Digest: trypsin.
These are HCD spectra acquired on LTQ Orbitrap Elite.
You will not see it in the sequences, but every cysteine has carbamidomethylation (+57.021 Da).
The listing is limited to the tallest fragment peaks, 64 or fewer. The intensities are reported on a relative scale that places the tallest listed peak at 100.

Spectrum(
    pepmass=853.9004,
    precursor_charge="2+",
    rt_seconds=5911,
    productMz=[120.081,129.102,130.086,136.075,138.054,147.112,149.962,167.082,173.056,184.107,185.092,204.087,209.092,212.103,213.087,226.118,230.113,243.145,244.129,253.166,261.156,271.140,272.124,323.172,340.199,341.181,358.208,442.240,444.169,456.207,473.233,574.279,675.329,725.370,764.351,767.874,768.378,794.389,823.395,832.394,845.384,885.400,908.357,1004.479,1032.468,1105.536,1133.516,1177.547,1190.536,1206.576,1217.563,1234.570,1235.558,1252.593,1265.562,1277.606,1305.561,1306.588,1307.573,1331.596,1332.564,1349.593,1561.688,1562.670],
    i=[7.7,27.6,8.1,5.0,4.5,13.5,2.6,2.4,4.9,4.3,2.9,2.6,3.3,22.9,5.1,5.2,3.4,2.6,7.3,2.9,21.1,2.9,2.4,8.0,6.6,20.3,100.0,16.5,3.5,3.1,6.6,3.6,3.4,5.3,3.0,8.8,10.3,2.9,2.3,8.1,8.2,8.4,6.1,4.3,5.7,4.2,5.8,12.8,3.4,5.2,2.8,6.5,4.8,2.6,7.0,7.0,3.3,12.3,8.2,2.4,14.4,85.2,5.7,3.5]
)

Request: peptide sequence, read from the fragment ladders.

A neutral mass of 1705.786 Da follows from the precursor at m/z 853.9004 with charge 2+.

y series, C-terminal residue first, counted from water plus a proton (19.018):
y1 147.112: +128.094 = K
y2 261.156: +114.044 = N
y3 358.208: +97.052 = P
y4 473.233: +115.025 = D
y5 574.279: +101.046 = T
y6 675.329: +101.050 = T
y ion 1265.562: +590.233 = residues not identified by this step
The gap from the last y ion to the whole peptide (MH+) is 441.23, which corresponds to residues not identified by this step

b-ion ladder, read starting at the N-terminus, from a single proton (1.007):
b ion 173.056: +172.049 = a gap, perhaps D + G
b ion 442.240: +269.184 = a gap, perhaps L/I + R
b ion 725.370: +283.130 = a gap, perhaps P + W
b ion 885.400: +160.030 = C(+57.02)
b ion 1032.468: +147.068 = F
b ion 1133.516: +101.048 = T
b ion 1234.570: +101.054 = T
b ion 1349.593: +115.023 = D
How far from the last b ion to MH+ minus water? 339.19 = residues not identified by this step

These singly charged ions give only part of the sequence: <gap 172.049><gap 269.184><gap 283.130>CFTTDPNK.

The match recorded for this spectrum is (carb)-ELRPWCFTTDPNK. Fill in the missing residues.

Gap 172.049 -> (carb)-E (172.048)
Gap 269.184 -> LR (269.185)
Gap 283.130 -> PW (283.132)
Peptide mass: 1705.788 Da (calculated).

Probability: 0.90
Peak identities: y1 (147.112), y2 (261.156), y3 (358.208), y4 (473.233), y5 (574.279), y6 (675.329), y10 (1265.562), y12²⁺ (767.874), b1 (173.056), b3 (442.240), b5 (725.370), b6 (885.400), b7 (1032.468), b8 (1133.516), b9 (1234.570), b10 (1349.593), y1-H2O (129.102), y1-NH3 (130.086), y2-H2O (243.145), y2-NH3 (244.129), y3-H2O (340.199), y3-NH3 (341.181), y4-NH3 (456.207), b10-NH3 (1332.564), a7 (1004.479), a9 (1206.576), precursor-NH3²⁺ (845.384), PN-CO internal (184.107), DP-CO internal (185.092), PN internal (212.103), DP internal (213.087), PWC internal (444.169), Imm-F (120.081), y12²⁺+i (768.378)